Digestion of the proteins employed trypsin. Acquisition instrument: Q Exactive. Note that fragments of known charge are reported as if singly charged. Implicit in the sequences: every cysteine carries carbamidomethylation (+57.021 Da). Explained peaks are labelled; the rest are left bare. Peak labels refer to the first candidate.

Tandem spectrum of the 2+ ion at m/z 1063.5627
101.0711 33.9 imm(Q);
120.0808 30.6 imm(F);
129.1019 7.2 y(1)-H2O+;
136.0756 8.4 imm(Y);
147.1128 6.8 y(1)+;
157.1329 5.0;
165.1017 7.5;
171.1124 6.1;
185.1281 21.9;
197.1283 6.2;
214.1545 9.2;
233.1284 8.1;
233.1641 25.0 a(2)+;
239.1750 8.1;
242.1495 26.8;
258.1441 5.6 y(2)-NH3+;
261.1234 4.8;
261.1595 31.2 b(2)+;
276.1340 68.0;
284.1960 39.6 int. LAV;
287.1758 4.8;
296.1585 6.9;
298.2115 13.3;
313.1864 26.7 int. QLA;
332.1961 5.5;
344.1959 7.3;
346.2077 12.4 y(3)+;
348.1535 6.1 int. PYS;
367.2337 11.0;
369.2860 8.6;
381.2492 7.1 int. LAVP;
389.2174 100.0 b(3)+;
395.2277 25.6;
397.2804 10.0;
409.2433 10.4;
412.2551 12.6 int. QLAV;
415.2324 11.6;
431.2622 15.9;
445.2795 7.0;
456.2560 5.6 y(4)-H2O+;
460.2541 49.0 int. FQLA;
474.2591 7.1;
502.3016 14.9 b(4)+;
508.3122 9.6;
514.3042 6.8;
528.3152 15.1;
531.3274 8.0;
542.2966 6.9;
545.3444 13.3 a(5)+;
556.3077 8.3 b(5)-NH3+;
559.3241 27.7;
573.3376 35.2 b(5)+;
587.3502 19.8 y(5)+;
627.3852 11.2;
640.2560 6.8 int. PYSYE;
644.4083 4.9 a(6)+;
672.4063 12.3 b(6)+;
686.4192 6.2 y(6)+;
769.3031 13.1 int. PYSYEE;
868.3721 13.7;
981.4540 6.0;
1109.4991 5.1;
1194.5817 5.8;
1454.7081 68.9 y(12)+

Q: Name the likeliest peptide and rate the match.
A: IFQLAVPYSYEEVLQAQK - confident

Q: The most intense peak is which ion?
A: The ion b(3)+ accounts for m/z 389.2174: the first 3 residues (IFQ), charge 1+.

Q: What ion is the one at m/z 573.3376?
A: m/z 573.3376, ion b(5)+, the first 5 residues (IFQLA), charge 1+.

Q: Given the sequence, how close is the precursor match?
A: The error is +0.6 ppm relative to the theoretical m/z of 1063.5621.